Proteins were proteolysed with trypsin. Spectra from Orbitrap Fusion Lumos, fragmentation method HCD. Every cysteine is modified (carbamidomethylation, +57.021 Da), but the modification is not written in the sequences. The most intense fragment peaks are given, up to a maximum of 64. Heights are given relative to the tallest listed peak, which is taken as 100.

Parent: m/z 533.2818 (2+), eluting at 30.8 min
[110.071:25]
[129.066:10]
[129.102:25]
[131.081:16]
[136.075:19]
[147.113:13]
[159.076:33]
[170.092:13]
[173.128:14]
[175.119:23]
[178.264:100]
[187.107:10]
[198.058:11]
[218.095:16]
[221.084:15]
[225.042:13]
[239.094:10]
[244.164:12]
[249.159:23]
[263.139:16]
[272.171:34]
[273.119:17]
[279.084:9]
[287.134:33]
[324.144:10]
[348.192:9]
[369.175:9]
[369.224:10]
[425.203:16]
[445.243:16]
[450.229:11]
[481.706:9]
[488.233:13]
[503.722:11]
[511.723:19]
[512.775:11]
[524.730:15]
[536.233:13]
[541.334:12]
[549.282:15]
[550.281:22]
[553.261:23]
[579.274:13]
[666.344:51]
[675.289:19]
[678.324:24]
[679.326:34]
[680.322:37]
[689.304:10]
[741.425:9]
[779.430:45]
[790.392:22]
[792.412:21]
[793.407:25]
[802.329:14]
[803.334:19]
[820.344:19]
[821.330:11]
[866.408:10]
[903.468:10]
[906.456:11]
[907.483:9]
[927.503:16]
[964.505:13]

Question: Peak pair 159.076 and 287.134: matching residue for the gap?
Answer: Between the peaks lies a gap of 128.058, matching glutamine (Q), for which the residue mass is 128.059.

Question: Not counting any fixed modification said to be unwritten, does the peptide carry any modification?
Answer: No, there is none to report.

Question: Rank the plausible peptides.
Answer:
#1 TGQIIQYDK (prob. 99%)

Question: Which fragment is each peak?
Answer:
y5	666.344
y6	779.430
b3	287.134
b2	159.076
y1-H2O	129.102
y4	553.261
Y immonium	136.075
a2	131.081
y7-H2O 2+	445.243
y3	425.203
y8	964.505
y1	147.113
y4-NH3	536.233
y7	907.483

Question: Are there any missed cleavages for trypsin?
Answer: It has none.

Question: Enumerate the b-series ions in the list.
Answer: b2 and b3.

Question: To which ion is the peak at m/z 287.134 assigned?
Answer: You are looking at b3 at m/z 287.134, which corresponds to the first 3 residues (TGQ), charge 1+.